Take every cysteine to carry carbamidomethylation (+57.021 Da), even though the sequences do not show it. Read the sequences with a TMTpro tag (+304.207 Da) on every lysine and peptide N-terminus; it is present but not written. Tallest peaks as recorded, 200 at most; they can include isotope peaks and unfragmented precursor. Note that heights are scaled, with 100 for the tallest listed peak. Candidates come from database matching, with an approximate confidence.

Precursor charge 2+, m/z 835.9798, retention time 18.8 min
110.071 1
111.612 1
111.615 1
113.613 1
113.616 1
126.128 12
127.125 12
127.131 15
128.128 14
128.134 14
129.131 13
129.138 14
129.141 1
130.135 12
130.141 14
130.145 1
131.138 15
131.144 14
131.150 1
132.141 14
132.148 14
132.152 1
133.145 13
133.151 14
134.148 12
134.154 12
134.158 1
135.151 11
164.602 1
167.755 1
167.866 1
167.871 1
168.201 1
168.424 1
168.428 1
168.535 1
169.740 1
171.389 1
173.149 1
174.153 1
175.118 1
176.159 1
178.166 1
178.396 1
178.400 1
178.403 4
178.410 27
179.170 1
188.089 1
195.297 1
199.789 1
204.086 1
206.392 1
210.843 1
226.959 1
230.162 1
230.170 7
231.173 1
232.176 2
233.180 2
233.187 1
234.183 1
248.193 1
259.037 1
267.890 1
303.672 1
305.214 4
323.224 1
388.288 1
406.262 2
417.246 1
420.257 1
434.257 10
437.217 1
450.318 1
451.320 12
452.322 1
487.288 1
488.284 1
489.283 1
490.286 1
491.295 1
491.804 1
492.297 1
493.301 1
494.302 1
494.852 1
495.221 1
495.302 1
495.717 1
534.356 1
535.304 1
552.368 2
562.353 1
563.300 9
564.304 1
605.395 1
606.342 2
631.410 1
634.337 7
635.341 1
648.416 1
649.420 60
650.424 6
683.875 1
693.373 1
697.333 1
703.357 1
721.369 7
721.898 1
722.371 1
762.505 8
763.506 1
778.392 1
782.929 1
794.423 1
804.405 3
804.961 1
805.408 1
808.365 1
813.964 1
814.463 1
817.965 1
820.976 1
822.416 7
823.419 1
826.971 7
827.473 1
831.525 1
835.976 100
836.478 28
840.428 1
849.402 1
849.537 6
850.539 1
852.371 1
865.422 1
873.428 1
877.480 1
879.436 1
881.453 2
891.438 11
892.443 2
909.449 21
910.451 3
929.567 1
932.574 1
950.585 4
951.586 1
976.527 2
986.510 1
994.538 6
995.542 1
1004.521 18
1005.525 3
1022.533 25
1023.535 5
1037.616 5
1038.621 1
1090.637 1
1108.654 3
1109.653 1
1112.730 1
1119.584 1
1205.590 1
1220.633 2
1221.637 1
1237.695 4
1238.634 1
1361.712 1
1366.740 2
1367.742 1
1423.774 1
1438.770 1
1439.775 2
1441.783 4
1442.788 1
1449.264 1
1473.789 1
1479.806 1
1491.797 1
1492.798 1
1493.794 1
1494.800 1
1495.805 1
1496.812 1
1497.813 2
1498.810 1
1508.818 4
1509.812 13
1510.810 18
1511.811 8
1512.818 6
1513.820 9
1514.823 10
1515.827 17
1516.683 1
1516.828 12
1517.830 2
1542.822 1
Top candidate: EEASTSLPTK, 99%
Calculated mass: 1669.9384 Da
Precursor mass error: +4.0 ppm
Bond coverage: 9 of 9
Source protein: Putative lipid scramblase CLPTM1 (CLPTM1, O96005)
Protein positions: 635-644
Neutral mass: 1669.945 Da
Residues whose order the peaks leave open: none
What each peak is:
126.128,reporter ion
127.125,reporter ion
127.131,reporter ion
128.128,reporter ion
128.134,reporter ion
129.131,reporter ion
129.138,reporter ion
129.141,reporter ion
130.135,reporter ion
130.141,reporter ion
130.145,reporter ion
131.138,reporter ion
131.144,reporter ion
131.150,reporter ion
132.141,reporter ion
132.148,reporter ion
132.152,reporter ion
133.145,reporter ion
133.151,reporter ion
134.148,reporter ion
134.154,reporter ion
134.158,reporter ion
135.151,reporter ion
305.214,cleaved tag
406.262,a1+
434.257,b1+
451.320,y1+
452.322,y1+ isotope
534.356,y2-H2O+
535.304,a2+
552.368,y2+
563.300,b2+
564.304,b2+ isotope
606.342,a3+
631.410,y3-H2O+
634.337,b3+
635.341,b3+ isotope
649.420,y3+
650.424,y3+ isotope
693.373,a4+
703.357,b4-H2O+
721.369,b4+
722.371,b4+ isotope
762.505,y4+
763.506,y4+ isotope
794.423,a5+
804.405,b5-H2O+
805.408,b5-H2O+ isotope
822.416,b5+
823.419,b5+ isotope
826.971,parent-H2O++
827.473,parent-H2O++ isotope
831.525,y5-H2O+
835.976,parent++
836.478,parent++ isotope
849.537,y5+
850.539,y5+ isotope
881.453,a6+
891.438,b6-H2O+
892.443,b6-H2O+ isotope
909.449,b6+
910.451,b6+ isotope
932.574,y6-H2O+
950.585,y6+
951.586,y6+ isotope
994.538,a7+
995.542,a7+ isotope
1004.521,b7-H2O+
1005.525,b7-H2O+ isotope
1022.533,b7+
1023.535,b7+ isotope
1037.616,y7+
1038.621,y7+ isotope
1090.637,y8-H2O+
1108.654,y8+
1109.653,y8+ isotope
1119.584,b8+
1220.633,b9+
1221.637,b9+ isotope
1237.695,y9+

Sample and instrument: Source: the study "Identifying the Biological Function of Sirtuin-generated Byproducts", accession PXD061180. The sample was sourced from Homo sapiens. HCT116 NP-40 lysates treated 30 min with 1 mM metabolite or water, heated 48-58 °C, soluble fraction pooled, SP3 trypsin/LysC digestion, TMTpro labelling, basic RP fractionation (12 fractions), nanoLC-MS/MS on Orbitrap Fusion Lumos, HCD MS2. Sample conditions: strain: HCT116; material: cell lysate; extract: soluble fraction after 48-58 °C heat gradient; multiplexed treatments: water control, O-acetyl-ADP-ribose, ADP-ribose, nicotinamide, NAD, AMP (1 mM each). The sample was digested using trypsin. Tandem mass spectra were obtained on Orbitrap Fusion Lumos by means of HCD fragmentation.